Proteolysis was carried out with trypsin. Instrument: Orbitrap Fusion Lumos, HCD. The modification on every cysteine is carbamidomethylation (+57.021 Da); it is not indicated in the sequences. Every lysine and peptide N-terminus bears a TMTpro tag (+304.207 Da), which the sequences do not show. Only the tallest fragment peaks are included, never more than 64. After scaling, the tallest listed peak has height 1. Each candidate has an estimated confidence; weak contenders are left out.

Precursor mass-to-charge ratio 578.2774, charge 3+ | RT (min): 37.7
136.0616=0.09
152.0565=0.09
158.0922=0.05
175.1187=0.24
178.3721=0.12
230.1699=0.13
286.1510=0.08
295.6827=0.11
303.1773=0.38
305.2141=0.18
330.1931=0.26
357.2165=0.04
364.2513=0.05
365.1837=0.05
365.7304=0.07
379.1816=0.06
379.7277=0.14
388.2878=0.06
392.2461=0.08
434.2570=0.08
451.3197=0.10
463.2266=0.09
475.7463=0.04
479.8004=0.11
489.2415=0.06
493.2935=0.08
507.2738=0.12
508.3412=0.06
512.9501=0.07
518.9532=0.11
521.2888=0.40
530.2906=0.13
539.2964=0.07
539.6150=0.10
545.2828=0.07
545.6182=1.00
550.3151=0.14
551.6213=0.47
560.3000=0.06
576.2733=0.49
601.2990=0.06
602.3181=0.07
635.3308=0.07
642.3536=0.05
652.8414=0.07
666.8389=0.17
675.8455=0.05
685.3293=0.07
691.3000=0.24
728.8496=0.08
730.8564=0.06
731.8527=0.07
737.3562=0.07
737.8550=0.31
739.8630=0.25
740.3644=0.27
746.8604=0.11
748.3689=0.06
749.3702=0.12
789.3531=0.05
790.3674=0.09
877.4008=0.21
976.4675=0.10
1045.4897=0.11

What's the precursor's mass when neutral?
1731.810 Da = 3 × (m/z − 1.00728).

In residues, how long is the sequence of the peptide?
A total of 12 residues.

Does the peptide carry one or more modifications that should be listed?
Yes. Modification entry: phosphorylation on S3.

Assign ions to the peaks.
y1 +R: 175.12
y2 +Q: 303.18
y4 +GE: 489.24
y5 +S: 576.27
y6 +D: 691.30
y7 +V: 790.37
y8 +S: 877.40
y9 +V: 976.47
b1 +E: 434.26
b2++ +R: 295.68
b3++ +S(+79.97): 379.18
y1-NH3: 158.09
y2-NH3: 286.15
y10-H3PO4: 1045.49
y11-H3PO4++: 601.30
b3-H3PO4++: 330.19
b4-H3PO4++: 379.73
b5-H2O++: 463.23
b7-H3PO4++: 530.29
b9-H3PO4++: 602.32
b10-H3PO4++: 666.84
precursor-H3PO4+++: 545.62
cleaved tag: 305.21

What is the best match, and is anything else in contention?
ERS(+79.97)VSVDSGEQR
Estimated confidence: very strong

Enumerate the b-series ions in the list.
b1, b2 and b3.